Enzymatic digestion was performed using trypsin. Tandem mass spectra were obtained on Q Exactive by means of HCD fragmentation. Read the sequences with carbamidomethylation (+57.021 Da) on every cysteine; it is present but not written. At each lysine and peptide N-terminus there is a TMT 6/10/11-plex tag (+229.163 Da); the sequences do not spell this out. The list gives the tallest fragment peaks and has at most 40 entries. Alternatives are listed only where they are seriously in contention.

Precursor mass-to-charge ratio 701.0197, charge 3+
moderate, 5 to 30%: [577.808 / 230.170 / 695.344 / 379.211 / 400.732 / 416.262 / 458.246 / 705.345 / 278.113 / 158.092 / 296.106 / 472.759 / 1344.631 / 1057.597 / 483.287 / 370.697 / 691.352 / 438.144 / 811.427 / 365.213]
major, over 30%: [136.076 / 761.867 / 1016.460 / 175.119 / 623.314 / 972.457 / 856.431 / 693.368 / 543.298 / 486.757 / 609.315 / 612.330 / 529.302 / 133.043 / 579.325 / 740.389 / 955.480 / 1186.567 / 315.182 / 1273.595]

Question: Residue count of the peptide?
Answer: 15 amino acid residues.

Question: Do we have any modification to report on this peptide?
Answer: No modification to report.

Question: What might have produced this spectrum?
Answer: NREQASGLCYNYQIR
Confidence in the match: 0.99
Runners-up: none

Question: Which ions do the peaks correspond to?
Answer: 136.076 Imm-Y; 761.867 b11^2; 1016.460 y7; 175.119 y1; 623.314 b9^2; 856.431 y6; 693.368 y5; 543.298 b8^2; 486.757 b7^2; 612.330 b3-NH3; 133.043 Imm-C(cam); 579.325 y4; 740.389 b4-NH3; 955.480 b7-NH3; 1186.567 y9; 315.182 b3^2; 1273.595 y10; 230.170 intact tag; 695.344 parent-NH3^3; 379.211 b4^2; 416.262 y3; 458.246 b6^2; 278.113 internal-YN; 158.092 y1-NH3; 1344.631 y11; 483.287 b2-NH3; 370.697 b4-NH3^2; 438.144 internal-CYN; 811.427 b5-NH3

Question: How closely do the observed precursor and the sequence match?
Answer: Error in ppm: 0.0 (calculated m/z 701.0197).

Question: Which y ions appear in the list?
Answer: y1, y3, y4, y5, y6, y7, y9, y10 and y11.

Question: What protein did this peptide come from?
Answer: Mucin-5AC (MUC5AC, P98088), residues 1458 to 1472.